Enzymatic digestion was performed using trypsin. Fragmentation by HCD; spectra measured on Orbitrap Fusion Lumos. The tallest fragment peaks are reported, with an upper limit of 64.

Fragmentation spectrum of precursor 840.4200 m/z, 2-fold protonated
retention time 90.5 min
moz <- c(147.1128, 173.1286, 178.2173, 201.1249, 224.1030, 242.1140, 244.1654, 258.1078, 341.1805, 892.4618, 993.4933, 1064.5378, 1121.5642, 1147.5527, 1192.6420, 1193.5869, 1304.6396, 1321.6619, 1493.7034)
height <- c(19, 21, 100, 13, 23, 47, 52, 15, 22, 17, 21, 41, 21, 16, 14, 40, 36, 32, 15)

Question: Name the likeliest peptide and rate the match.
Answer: ASTVQEATFQMELPK - 99%

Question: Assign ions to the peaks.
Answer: 147.1128: y1 | 173.1286: int TV-28 | 201.1249: int TV | 242.1140: b3-18 | 244.1654: y2 | 258.1078: int QE | 341.1805: b4-18 | 892.4618: y7 | 993.4933: y8 | 1064.5378: y9 | 1193.5869: y10 | 1304.6396: y11-17 | 1321.6619: y11